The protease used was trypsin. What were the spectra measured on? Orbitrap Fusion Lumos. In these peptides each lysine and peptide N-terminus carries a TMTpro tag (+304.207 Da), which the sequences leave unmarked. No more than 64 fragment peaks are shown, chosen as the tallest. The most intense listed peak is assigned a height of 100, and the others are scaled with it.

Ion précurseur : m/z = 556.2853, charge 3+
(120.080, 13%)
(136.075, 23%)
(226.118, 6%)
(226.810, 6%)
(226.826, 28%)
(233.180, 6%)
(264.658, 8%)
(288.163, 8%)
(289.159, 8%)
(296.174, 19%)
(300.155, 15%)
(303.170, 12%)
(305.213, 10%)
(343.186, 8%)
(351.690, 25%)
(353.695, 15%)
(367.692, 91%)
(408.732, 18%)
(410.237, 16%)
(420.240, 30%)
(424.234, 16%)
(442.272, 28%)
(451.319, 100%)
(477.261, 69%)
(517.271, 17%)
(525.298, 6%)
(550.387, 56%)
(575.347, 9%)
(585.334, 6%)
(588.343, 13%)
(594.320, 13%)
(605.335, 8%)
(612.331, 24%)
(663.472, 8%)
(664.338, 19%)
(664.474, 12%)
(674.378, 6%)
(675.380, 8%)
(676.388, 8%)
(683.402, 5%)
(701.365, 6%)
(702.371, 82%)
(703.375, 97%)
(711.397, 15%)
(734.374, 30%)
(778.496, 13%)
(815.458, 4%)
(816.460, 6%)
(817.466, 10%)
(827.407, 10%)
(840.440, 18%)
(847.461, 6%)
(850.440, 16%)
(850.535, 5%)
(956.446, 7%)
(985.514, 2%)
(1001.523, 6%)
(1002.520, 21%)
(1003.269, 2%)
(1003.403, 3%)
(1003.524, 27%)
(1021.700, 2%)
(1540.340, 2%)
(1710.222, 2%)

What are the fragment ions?
289.16 y3 +GGR | 517.27 y5 +VE | 664.34 y6 +F | 827.41 y7 +Y | 956.45 y8 +E | 525.30 b2 +GY | 612.33 b3 +S | 711.40 b4 +V | 840.44 b5 +E | 594.32 b3-H2O | 683.40 a4 | 120.08 imm F | 136.08 imm Y | 305.21 cleaved tag

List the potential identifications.
GYSVEYFVEGGR [0.99]

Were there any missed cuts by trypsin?
Count: 0.

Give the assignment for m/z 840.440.
That's b5 at m/z 840.440, in other words the first 5 residues (GYSVE), charge 1+.

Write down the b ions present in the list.
b2, b3, b4 and b5.